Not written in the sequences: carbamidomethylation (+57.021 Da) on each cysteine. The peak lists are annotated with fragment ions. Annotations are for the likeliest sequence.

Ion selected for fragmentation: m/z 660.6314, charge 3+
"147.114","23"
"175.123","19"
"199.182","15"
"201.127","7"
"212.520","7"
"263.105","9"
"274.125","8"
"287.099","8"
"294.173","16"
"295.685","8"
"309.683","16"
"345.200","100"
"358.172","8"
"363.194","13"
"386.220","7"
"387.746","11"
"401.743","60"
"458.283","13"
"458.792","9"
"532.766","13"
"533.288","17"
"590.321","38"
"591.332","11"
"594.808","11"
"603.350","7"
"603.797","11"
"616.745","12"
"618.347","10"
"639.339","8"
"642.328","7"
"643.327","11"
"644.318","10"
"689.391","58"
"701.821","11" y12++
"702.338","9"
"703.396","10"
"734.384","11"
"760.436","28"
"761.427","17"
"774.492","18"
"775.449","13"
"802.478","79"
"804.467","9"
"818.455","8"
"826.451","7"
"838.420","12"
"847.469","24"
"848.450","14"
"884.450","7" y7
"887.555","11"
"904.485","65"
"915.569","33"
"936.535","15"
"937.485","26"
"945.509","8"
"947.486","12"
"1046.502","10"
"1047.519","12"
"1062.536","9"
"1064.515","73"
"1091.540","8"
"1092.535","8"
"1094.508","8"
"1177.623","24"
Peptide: GGNWYAMDNSGEHVTWR (tentative)
Precursor neutral mass: 1978.872 Da

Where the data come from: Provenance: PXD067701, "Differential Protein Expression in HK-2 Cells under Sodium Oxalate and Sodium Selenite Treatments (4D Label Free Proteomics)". Source species: Homo sapiens. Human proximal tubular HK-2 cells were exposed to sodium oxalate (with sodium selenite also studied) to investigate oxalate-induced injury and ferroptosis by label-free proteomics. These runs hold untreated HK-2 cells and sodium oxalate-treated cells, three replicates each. Experimental condition: strain: HK-2; material: cells; treatment: sodium oxalate. Cleavage enzyme: trypsin. Mass spectrometer: Q Exactive. Fragmentation method: HCD.